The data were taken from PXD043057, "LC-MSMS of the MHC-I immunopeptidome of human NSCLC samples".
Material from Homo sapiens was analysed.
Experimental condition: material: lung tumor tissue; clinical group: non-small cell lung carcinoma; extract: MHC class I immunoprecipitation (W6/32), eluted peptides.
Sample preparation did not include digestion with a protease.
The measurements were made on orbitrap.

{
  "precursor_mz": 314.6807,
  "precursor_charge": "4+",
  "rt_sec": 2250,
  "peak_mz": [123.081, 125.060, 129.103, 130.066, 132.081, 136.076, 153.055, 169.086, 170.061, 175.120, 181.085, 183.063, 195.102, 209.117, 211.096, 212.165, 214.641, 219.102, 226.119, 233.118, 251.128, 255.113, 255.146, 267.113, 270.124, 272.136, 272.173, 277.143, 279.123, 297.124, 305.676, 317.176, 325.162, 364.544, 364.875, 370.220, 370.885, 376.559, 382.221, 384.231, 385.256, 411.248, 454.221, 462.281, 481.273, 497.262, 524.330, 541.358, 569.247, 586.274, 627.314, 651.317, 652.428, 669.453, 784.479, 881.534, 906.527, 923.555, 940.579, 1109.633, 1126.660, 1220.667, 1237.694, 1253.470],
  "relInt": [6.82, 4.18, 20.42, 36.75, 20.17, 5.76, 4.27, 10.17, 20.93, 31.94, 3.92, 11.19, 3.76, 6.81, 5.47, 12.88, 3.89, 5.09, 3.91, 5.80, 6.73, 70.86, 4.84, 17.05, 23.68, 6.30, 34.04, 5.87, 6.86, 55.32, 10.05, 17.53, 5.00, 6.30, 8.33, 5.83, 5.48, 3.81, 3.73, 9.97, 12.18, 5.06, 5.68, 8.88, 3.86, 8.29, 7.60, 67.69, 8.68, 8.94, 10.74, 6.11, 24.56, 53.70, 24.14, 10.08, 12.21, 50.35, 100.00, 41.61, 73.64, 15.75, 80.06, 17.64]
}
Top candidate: EWRDKLRPR (99%)
Modified residues: none
Calculated monoisotopic mass: 1254.6945 Da
Share of listed intensity explained: 47%
Bonds covered: 8 of 8
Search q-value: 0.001
Protein: Serine/threonine-protein kinase 10 (STK10, O94804)
Protein's organism: Homo sapiens
Interpreted peaks: 175.120 is y1, 272.173 is y2, 214.641 is y3++, 541.358 is y4, 669.453 is y5, 784.479 is y6, 940.579 is y7, 1126.660 is y8, 255.146 is y2-NH3, 411.248 is y3-NH3, 524.330 is y4-NH3, 652.428 is y5-NH3, 384.231 is y6-NH3++, 923.555 is y7-NH3, 462.281 is y7-NH3++, 1109.633 is y8-NH3, 454.221 is b3-H2O, 569.247 is b4-H2O, 272.136 is internal-RD